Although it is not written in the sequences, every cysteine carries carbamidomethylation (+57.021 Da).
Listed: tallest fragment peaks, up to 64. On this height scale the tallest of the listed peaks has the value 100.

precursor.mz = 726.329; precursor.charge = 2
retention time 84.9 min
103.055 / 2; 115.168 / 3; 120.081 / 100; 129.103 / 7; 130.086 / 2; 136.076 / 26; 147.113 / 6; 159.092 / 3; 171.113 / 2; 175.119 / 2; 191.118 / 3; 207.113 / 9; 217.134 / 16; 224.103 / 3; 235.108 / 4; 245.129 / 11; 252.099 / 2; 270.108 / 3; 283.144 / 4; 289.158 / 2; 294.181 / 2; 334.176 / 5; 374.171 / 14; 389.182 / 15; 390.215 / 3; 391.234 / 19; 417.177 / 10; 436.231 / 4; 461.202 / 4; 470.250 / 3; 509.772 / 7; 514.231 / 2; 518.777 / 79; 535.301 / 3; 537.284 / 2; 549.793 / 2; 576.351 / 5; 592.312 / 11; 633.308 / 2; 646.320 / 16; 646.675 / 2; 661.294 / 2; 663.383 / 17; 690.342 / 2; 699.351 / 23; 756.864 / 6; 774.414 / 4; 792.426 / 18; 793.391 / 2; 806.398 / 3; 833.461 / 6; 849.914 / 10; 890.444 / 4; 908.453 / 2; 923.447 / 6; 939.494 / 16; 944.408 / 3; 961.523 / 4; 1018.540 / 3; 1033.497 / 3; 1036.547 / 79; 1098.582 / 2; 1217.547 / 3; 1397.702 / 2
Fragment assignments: 147.113 [y1 +K], 390.215 [y3 +WG], 537.284 [y4 +F], 944.408 [y7 +DEY], 1217.547 [y10 +SSV], 235.108 [b2 +AY], 129.103 [y1-18], 130.086 [y1-17], 207.113 [a2], 120.081 [imm(F)], 136.076 [imm(Y)], 159.092 [imm(W)]
Best candidate: AYSSVDEYFWGK, 90%
PTMs: none
Elemental formula: C69H90N14O21
Monoisotopic mass: 1450.6405 Da
Intensity explained: 26%
Protein: Alpha-1,3-mannosyl-glycoprotein 4-beta-N-acetylglucosaminyltransferase C (Mgat4c, Q9D306)
Order not fixed by the main ion series: A1-Y2, S3-V5, D6-Y8, W10-G11

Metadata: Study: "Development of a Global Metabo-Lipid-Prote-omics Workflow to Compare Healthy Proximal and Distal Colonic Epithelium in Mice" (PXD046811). This sample is of Mus musculus origin. Sample details: genotype: wild type; health: healthy. The sample was digested using trypsin. Tandem mass spectra were obtained on Q Exactive HF-X by means of HCD fragmentation.